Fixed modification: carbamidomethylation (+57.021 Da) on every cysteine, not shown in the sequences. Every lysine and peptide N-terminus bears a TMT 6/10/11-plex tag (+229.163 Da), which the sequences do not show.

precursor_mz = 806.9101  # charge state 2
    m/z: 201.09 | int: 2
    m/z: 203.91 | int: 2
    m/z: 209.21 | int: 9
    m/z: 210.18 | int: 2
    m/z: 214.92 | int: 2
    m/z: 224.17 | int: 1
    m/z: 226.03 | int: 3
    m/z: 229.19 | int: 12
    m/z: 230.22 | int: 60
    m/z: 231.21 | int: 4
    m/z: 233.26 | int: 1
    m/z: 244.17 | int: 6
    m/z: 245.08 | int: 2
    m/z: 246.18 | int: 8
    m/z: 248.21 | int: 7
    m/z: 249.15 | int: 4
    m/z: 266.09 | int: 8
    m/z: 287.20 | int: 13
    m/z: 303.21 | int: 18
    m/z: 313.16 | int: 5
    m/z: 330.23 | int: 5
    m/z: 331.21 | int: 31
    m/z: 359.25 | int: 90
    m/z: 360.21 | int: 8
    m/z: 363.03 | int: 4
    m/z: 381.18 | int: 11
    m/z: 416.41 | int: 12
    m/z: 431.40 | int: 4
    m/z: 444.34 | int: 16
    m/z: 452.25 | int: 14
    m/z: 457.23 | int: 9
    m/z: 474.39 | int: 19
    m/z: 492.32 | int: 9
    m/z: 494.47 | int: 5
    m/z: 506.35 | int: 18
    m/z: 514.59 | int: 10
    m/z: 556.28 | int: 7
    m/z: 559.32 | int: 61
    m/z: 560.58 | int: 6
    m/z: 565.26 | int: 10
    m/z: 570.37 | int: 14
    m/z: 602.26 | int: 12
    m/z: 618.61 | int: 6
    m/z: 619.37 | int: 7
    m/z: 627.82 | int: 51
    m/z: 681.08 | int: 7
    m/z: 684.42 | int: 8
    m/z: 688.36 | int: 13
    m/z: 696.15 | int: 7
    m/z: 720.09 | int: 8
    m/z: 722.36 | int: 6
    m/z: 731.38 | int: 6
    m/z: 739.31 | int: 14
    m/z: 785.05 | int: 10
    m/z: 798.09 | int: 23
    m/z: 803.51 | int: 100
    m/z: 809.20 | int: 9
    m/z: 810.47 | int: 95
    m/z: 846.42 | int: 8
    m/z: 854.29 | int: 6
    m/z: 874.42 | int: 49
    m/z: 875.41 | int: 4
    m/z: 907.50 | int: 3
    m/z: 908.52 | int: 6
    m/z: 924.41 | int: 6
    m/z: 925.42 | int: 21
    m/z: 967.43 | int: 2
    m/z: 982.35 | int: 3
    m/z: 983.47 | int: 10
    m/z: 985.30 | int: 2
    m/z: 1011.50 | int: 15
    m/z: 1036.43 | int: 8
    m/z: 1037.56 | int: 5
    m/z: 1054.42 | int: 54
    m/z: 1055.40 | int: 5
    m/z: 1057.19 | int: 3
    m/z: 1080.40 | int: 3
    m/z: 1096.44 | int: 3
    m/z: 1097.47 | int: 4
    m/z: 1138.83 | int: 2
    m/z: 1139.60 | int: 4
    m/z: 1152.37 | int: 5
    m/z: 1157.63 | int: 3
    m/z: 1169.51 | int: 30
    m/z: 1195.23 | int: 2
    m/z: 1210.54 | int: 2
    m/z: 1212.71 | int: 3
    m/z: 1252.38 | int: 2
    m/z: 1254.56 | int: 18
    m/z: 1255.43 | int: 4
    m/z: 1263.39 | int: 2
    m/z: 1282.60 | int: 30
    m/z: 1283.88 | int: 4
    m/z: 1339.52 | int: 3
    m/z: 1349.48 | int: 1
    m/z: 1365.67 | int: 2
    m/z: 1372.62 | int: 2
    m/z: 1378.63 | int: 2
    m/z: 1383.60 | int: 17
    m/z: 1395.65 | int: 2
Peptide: TLDEDAHQDIAR 0.99
Modified residues: only the fixed ones
Chemical formula: C64[13C]4H110N19[15N]O25
Error: +0.1 ppm
Cleavages seen: 11 of 11
Source protein: Phenazine biosynthesis-like domain-containing protein 2 (Pbld2, Q9CXN7)
Organism: Mus musculus
Precursor neutral mass: 1611.806 Da
What each peak is: y2+ at 246.18 | y3+ at 359.25 | y4+ at 474.39 | y5+ at 602.26 | y6+ at 739.31 | y7+ at 810.47 | y8+ at 925.42 | y9+ at 1054.42 | y10+ at 1169.51 | y11+ at 1282.60 | b1+ at 331.21 | b2+ at 444.34 | b3+ at 559.32 | b4+ at 688.36 | b5+ at 803.51 | b6+ at 874.42 | b7+ at 1011.50 | b7++ at 506.35 | b8+ at 1139.60 | b8++ at 570.37 | b9+ at 1254.56 | b9++ at 627.82 | b10++ at 684.42 | b11++ at 720.09 | y2-NH3+ at 229.19 | y4-NH3+ at 457.23 | y6-NH3+ at 722.36 | y8-H2O+ at 907.50 | y9-H2O+ at 1036.43 | a1+ at 303.21 | a2+ at 416.41 | a6+ at 846.42 | a7+ at 983.47 | parent-H2O++ at 798.09 | y3+ isotope at 360.21 | b6+ isotope at 875.41 | y9-H2O+ isotope at 1037.56 | y9+ isotope at 1055.40 | b9+ isotope at 1255.43

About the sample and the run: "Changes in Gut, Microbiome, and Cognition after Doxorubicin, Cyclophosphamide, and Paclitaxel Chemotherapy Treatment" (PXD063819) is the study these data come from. The sample is from Mus musculus. The proteins had been digested by trypsin. Measurements were performed with Orbitrap Eclipse as the instrument. The fragment scans are low resolution (about ±0.5 m/z).